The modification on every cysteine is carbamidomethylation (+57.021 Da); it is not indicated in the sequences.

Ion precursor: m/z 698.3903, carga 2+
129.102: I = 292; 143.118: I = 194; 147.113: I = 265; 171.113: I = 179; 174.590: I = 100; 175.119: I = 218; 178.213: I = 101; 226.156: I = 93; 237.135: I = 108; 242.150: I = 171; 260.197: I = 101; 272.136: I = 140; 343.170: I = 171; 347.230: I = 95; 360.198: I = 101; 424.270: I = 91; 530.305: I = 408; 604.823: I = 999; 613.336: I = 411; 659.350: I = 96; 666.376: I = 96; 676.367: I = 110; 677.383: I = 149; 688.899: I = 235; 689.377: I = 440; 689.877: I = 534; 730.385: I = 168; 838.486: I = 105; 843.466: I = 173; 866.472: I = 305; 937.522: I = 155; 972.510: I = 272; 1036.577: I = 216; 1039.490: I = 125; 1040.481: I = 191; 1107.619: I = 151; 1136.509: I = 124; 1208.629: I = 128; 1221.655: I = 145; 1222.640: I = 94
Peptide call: GLPRELAEAVAGGR - 0.99
Molecular formula: C59H102N20O19
Theoretical neutral mass: 1394.7630 Da
Explained intensity: 72%
Precursor neutral mass: 1394.766 Da
Order taken from the database: G1-L2, P3-R4, A9-V10
Assignments: a2 at 143.12 | b2 at 171.11 | y1 at 175.12 | int. AVA at 242.15 | y3-NH3 at 272.14 | y4-NH3 at 343.17 | y4 at 360.20 | b4 at 424.27 | y6 at 530.31 | y12-NH3++ at 604.82 | y12++ at 613.34 | y7 at 659.35 | p-H2O++ at 689.38 | p-NH3++ at 689.88 | y8 at 730.39 | a8 at 838.49 | y9 at 843.47 | b8 at 866.47 | y10 at 972.51 | b10 at 1036.58 | b11 at 1107.62 | y12-NH3 at 1208.63 | b13 at 1221.66 | b13 iso1 at 1222.64

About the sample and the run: The sample: run type: standard; material: synthetic tryptic peptide pool. The spectra come from Orbitrap Fusion ETD, and fragmentation was by HCD. No biological sample was used; the peptides were synthesised.